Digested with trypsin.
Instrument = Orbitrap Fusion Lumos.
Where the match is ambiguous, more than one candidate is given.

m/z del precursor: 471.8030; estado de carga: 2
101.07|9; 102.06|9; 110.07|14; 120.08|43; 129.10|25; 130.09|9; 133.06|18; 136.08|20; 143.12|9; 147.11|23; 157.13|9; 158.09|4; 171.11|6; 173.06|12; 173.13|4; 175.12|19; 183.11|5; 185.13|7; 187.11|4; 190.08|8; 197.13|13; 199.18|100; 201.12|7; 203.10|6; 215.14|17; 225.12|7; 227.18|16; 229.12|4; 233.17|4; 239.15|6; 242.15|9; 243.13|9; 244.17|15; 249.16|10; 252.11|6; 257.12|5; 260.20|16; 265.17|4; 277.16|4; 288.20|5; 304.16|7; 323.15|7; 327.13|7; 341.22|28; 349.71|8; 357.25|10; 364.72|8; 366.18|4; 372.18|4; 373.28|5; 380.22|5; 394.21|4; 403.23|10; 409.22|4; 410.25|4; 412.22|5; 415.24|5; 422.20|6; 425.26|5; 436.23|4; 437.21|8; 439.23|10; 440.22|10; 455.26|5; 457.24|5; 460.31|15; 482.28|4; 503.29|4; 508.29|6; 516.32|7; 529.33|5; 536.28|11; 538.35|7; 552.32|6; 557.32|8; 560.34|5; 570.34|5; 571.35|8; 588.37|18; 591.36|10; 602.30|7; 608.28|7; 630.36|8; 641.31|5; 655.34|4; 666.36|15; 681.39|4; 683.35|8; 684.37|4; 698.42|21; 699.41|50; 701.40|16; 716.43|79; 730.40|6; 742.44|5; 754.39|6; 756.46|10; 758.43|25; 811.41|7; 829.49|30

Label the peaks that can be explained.
199.18: a2
716.43: y6
699.41: y6-NH3
129.10: y1-H2O
147.11: y1
698.42: y6-H2O
588.37: y5
260.20: y2
227.18: b2
460.31: y4
101.07: Q immonium
130.09: y1-NH3
571.35: y5-NH3
349.71: y6-H2O 2+
552.32: b5-H2O
457.24: int IQQS
373.28: y3

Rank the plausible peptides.
LIQQSILK
Match probability: 99%
Another precursor seems to contribute: VRPGFEGGQMPLK/3 at m/z 472.59, with y3 357.25, b4 410.25, b5 557.32, y7 730.40